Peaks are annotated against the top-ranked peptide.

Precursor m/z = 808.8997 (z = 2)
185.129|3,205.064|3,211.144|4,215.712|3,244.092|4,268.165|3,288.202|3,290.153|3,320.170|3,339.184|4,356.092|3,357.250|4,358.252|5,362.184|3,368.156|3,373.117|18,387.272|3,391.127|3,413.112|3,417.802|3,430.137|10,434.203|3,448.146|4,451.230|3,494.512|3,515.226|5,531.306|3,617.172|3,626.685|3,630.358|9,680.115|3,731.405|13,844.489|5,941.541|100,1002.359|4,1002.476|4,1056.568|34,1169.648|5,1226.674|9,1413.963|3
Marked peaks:
internal M[Oxidation]G 205.064
internal PL 211.144
b2 244.092
y2 288.202
b3-H2O 373.117
y3 387.272
b3 391.127
b4-H2O 430.137
b4 448.146
y6 630.358
y7 731.405
y8 844.489
y9 941.541
y10 1056.568
y11 1169.648
y12 1226.674
Best match: ENM[Oxidation]GIDPLTGGEVLR
Estimated confidence: 99%
Mass error: -1.7 ppm
Matched intensity: 75%
Bonds covered: 10 of 14
Protein match: CobN protein, putative (CT0418, Q8KFA9)
Position in protein: 335-349
Neutral mass: 1615.785 Da

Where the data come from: The analysed material came from Chlorobaculum tepidum TLS. The sample: material: whole cell lysate; time: 20 hours post incubation. Digestion of the proteins employed trypsin. Spectra were acquired by HCD fragmentation.